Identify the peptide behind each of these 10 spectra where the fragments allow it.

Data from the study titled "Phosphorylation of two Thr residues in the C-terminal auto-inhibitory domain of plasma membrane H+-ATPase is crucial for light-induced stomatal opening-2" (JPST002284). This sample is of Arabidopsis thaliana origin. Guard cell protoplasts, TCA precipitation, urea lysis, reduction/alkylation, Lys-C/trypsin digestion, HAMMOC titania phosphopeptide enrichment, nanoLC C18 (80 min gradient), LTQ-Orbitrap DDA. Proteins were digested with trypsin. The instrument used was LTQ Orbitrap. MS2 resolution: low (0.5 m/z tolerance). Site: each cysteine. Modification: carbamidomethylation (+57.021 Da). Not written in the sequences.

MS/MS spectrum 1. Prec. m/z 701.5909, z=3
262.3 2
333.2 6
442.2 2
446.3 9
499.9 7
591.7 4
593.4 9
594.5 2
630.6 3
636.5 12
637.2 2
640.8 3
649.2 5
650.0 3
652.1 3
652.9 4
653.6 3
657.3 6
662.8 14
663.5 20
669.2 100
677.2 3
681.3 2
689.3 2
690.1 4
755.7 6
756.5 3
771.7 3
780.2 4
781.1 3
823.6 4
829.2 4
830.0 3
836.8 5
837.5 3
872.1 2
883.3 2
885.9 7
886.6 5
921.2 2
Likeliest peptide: KKNS[+79.9663]DDDDS[+79.9663]DDDFLASR (confidence 0.99)
Chemical formula: C77H121N23O42P2; Bonds covered: 7 of 16
Annotation: precursor-H3PO4^3+ = 669.2 | b5-NH3 = 636.5 | y5 = 593.4 | y4 = 446.3 | b14^2+ = 885.9 | b8^2+ = 499.9 | b12^2+ = 755.7 | y3 = 333.2 | b11-H3PO4^2+ = 649.2 | b14-H3PO4^2+ = 836.8 | b13-H3PO4^2+ = 780.2 | y7 = 823.6 | b10-H3PO4^2+ = 591.7 | b10^2+ = 640.8 | b7 = 883.3 | y2 = 262.3 | y5 iso1 = 594.5

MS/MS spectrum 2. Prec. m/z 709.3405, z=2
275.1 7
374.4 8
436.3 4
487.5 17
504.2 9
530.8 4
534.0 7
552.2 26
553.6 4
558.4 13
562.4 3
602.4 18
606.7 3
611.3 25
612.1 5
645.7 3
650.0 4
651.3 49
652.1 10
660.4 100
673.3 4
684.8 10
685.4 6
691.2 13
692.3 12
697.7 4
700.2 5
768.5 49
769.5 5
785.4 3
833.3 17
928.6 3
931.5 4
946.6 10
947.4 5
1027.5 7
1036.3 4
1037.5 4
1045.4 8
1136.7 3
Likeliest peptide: TLS[+79.9663]S[+79.9663]TPLALVGAK (confidence 0.40) or TLS[+79.9663]ST[+79.9663]PLALVGAK (confidence 0.30) or T[+79.9663]LSS[+79.9663]TPLALVGAK (confidence 0.15) or T[+79.9663]LSST[+79.9663]PLALVGAK (confidence 0.05)
Annotation for the first candidate: precursor-H3PO4^2+ = 660.4 | y8 = 768.5 | b5-H3PO4 = 552.2 | y11^2+ = 602.4 | y5 = 487.5 | b8-H3PO4 = 833.3 | y6 = 558.4 | b9-H3PO4 = 946.6 | y4 = 374.4 | b10-H3PO4 = 1045.4 | y3 = 275.1 | b9-H3PO4 iso1 = 947.4 | y8 iso1 = 769.5 | y11-H3PO4^2+ = 553.6 | b8 = 931.5

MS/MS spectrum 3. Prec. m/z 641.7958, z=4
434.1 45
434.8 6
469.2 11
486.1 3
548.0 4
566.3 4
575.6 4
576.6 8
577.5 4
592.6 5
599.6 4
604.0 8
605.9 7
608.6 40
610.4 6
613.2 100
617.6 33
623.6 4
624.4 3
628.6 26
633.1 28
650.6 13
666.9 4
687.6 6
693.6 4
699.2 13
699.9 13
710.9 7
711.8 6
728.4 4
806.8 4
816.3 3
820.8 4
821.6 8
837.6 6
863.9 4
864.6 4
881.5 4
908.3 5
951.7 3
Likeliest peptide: KPQDPPSSSSSS[+79.9663]PPRKPSGDGSSSK (confidence 0.45) or KPQDPPSSSSS[+79.9663]SPPRKPSGDGSSSK (confidence 0.20) or KPQDPPSSSS[+79.9663]SSPPRKPSGDGSSSK (confidence 0.05) or something else (confidence 0.30)
Annotation for the first candidate: y13^3+ = 434.1 | precursor-H3PO4^4+ = 617.6 | b13-H3PO4^2+ = 633.1 | y13^2+ = 650.6 | b4 = 469.2 | b8 = 837.6

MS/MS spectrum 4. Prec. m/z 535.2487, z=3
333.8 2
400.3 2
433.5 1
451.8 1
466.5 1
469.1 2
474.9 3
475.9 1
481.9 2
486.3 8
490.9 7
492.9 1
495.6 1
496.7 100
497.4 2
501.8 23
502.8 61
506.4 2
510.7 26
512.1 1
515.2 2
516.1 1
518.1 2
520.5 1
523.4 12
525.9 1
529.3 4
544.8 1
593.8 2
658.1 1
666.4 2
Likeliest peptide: ERS[+79.9663]RELSHEQPR (confidence 0.45) or ERSRELS[+79.9663]HEQPR (confidence 0.45)
Annotation for the first candidate: precursor-H3PO4^3+ = 502.8 | b9-H2O^2+ = 593.8

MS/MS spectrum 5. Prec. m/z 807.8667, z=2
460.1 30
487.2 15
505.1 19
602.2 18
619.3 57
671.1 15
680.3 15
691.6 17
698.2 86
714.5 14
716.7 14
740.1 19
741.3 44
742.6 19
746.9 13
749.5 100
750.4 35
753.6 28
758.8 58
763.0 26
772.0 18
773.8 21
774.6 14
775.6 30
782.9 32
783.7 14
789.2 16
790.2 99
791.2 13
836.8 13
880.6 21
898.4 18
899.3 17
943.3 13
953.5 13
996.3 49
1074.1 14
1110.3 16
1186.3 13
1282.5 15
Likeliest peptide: IVSESSLS[+79.9663]INGDTNV (confidence 0.85) or something else (confidence 0.15)
Chemical formula: C63H108N17O30P; Bonds covered: 4 of 14
Annotation: b7-H2O = 698.2 | precursor-H3PO4^2+ = 758.8 | y6 = 619.3 | b9 = 996.3 | y5 = 505.1 | b9-H3PO4 = 898.4 | y6-NH3 = 602.2 | b10 = 1110.3 | b12 = 1282.5 | y11 = 1186.3

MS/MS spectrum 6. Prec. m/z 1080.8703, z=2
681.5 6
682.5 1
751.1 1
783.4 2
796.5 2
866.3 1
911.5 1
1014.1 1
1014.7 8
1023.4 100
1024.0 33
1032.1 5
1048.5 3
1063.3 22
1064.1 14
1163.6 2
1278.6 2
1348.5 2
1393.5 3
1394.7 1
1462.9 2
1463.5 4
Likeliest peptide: QGNES[+79.9663]GDDDDHDDGNYTAR (confidence 0.90)
Chemical formula: C79H114N27O43P; Bonds covered: 7 of 18
Annotation: y6 = 681.5 | b13-NH3 = 1463.5 | y9 = 1048.5 | y12 = 1393.5 | y14^2+ = 783.4 | y7 = 796.5 | y10 = 1163.6 | y8 = 911.5 | y6 iso1 = 682.5 | y12 iso1 = 1394.7

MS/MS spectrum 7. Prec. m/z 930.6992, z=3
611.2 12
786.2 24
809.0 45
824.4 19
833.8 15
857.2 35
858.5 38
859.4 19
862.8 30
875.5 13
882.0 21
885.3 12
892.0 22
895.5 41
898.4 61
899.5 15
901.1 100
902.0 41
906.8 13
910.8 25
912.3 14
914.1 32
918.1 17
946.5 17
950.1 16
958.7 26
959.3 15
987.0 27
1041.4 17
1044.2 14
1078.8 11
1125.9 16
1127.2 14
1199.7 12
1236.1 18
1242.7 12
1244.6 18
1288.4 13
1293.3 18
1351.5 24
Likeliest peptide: VWGPDGNNYWVAQEVEAGDS[+79.9663]DTDDA (confidence 0.50) or VWGPDGNNYWVAQEVEAGDSDT[+79.9663]DDA (confidence 0.10) or something else (confidence 0.40)
Annotation for the first candidate: precursor-H3PO4^3+ = 898.4 | b14^2+ = 809.0 | b15^2+ = 858.5 | b16-H2O^2+ = 914.1 | b18^2+ = 987.0 | b17^2+ = 958.7 | b24^2+ = 1351.5 | b22^2+ = 1236.1 | b23-H3PO4^2+ = 1244.6 | b11 = 1288.4 | y8 = 875.5

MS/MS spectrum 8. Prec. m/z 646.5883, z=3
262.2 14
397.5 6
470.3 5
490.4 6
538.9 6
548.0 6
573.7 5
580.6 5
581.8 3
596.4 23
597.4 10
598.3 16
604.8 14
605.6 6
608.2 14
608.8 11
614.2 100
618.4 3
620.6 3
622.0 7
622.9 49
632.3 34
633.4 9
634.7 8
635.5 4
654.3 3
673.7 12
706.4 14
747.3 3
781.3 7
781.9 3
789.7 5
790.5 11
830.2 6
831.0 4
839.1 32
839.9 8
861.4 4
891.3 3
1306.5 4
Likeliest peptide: SNRNS[+79.9663]HDWNDPSADSR (confidence 0.60) or S[+79.9663]NRNSHDWNDPSADSR (confidence 0.40)
Annotation for the first candidate: precursor-H3PO4^3+ = 614.2 | y6 = 632.3 | b14^2+ = 839.1 | b9^2+ = 596.4 | y2 = 262.2 | b10-H3PO4^2+ = 604.8 | y6 iso1 = 633.4 | b13^2+ = 781.3 | b7-H3PO4^2+ = 397.5 | b8-H3PO4^2+ = 490.4 | b14-H3PO4^2+ = 789.7 | y8 = 861.4 | b10 = 1306.5 | b7 = 891.3 | y7 = 747.3

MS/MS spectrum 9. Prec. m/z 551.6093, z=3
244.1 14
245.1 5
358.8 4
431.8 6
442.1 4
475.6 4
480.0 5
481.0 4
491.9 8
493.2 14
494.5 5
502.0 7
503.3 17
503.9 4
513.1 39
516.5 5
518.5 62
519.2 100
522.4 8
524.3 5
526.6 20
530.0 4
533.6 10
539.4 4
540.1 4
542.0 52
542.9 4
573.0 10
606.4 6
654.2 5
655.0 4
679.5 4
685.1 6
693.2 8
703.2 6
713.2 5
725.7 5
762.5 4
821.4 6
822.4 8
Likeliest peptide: RKPVS[+79.9663]PSQSPTGFGK (confidence 0.95)
Chemical formula: C69H114N21O24P; Bonds covered: 5 of 14
Annotation: precursor-H3PO4^3+ = 519.2 | y10^2+ = 503.3 | b10^2+ = 573.0 | y7 = 693.2 | y8 = 821.4 | y6 = 606.4 | b8-H3PO4^2+ = 431.8 | b9-H3PO4^2+ = 475.6

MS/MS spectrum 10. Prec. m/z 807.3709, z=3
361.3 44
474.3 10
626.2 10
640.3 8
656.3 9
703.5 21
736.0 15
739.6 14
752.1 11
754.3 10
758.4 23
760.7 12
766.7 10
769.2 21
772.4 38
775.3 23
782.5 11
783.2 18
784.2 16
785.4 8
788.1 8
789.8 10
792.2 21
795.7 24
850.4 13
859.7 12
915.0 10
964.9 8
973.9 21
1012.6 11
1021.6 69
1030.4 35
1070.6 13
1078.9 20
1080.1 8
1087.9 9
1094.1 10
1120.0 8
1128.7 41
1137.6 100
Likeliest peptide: S[+79.9663]QTQTQTSGYADGNVVQTIDVK (confidence 0.55) or SQT[+79.9663]QTQTSGYADGNVVQTIDVK (confidence 0.15) or SQTQTQTS[+79.9663]GYADGNVVQTIDVK (confidence 0.05) or SQTQT[+79.9663]QTSGYADGNVVQTIDVK (confidence 0.05) or something else (confidence 0.20)
Annotation for the first candidate: b21^2+ = 1137.6 | b19-H2O^2+ = 1021.6 | y3 = 361.3 | b21-H2O^2+ = 1128.7 | b19^2+ = 1030.4 | b18^2+ = 973.9 | y6 or b13^2+ = 703.5 | y15^2+ = 783.2 | b16-H2O^2+ = 850.4 | b16^2+ = 859.7 | b14^2+ or b15-H3PO4^2+ = 760.7 | y19^2+ = 1012.6 | b6 = 754.3 | b5 = 626.2 | y4 = 474.3 | b6-H3PO4 = 656.3 | b20^2+ = 1087.9 | b18-H2O^2+ = 964.9